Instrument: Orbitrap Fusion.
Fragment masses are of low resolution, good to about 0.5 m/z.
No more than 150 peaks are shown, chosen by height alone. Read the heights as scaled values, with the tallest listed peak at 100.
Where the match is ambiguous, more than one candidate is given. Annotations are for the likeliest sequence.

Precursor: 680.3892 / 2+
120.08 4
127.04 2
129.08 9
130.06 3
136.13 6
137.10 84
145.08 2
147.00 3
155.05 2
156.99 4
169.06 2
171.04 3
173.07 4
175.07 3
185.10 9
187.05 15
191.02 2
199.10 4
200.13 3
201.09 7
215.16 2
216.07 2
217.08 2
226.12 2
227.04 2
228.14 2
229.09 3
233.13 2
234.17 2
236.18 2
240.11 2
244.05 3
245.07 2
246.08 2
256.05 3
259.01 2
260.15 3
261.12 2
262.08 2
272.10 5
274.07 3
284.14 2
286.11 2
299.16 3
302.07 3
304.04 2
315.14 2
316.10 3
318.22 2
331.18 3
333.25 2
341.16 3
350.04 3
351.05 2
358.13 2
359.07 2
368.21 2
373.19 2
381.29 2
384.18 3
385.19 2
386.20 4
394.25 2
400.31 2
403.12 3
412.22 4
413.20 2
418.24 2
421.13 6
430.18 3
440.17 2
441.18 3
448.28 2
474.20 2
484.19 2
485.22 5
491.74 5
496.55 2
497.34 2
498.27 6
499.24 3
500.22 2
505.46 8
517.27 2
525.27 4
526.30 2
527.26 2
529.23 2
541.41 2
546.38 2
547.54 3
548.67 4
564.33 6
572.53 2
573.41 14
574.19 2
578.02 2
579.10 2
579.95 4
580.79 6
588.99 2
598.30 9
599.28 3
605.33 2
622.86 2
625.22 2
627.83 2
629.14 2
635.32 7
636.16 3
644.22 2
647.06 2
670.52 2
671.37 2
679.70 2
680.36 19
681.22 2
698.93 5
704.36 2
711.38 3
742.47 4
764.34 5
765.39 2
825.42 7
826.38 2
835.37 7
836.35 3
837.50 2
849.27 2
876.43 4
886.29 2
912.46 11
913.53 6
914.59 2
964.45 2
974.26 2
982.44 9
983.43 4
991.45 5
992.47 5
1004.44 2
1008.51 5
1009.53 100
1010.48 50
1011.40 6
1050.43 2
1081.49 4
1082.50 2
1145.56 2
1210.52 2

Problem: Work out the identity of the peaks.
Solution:
185.10,y1 +R[+10.0083]
272.10,y2 +S
386.20,y3 +N
485.22,y4 +V
598.30,y5 +L
711.38,y6 +I
825.42,y7 +N
912.46,y8 +S
1009.53,y9 +P
1145.56,y10 +K[+8.0142]
573.41,y10++
992.47,y9-NH3
430.18,b4-H2O
517.27,b5-H2O
187.05,a2
599.28,y5 13C
826.38,y7 13C
913.53,y8 13C
1010.48,y9 13C

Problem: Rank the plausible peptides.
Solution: DVK[+8.0142]PSNILVNSR[+10.0083] [0.99]